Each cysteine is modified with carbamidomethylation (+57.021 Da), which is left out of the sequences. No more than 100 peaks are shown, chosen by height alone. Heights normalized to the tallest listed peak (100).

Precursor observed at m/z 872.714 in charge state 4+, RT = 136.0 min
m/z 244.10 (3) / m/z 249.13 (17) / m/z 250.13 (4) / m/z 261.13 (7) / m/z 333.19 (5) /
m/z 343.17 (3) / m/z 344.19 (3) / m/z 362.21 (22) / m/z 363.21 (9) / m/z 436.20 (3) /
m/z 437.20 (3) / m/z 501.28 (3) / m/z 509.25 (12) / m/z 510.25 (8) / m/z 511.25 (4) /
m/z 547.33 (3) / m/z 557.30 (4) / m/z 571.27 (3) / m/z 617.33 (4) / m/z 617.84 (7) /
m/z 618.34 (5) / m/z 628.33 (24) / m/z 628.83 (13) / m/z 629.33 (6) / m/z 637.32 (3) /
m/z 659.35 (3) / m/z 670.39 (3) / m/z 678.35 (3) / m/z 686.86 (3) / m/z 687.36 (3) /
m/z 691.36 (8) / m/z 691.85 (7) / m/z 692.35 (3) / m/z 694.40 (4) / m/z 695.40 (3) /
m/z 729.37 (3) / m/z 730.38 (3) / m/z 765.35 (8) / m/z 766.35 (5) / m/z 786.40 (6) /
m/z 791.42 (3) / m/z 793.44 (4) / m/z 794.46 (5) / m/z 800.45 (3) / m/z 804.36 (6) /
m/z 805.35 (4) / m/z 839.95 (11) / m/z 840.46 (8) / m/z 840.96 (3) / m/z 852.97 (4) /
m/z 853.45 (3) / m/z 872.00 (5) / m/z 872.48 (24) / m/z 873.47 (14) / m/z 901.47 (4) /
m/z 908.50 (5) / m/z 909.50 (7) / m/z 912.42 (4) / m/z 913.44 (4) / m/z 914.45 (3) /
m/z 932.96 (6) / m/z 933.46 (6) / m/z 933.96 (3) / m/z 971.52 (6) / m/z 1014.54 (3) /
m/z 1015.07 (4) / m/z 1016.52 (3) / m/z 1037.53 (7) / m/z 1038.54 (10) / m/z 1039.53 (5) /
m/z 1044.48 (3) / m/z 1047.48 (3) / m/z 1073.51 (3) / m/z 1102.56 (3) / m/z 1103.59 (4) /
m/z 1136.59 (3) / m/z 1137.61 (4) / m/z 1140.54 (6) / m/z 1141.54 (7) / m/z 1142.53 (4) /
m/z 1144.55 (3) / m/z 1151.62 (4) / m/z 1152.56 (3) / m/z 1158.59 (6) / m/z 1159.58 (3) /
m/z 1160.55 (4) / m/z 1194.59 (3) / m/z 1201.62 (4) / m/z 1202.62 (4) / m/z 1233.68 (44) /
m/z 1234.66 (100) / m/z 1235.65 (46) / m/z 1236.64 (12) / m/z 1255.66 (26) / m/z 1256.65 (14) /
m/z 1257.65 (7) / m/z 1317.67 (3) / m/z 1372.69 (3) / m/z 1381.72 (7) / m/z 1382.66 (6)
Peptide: WGPGGPAGLHTLDLSYNQLAALPPCTGPALSSLR [possible, 60%]
Fragment ions:
800.45: y8
1158.59: y11
1255.66: y12
628.33: y12++
244.10: b2
1372.69: b14
686.86: b14++
730.38: b15++
932.96: b18++
1016.52: b20-NH3++
628.83: y12++ 13C
629.33: y12++ 13C2
687.36: b14++ 13C
933.46: b18++ 13C
933.96: b18++ 13C2

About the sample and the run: The sample analysed here came from Homo sapiens. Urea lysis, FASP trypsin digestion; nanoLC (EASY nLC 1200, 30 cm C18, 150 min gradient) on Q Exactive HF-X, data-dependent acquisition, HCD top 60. Recorded for this sample: strain: HK-2; material: cells; treatment: sodium oxalate. The sample was digested using trypsin. Fragmentation used: HCD.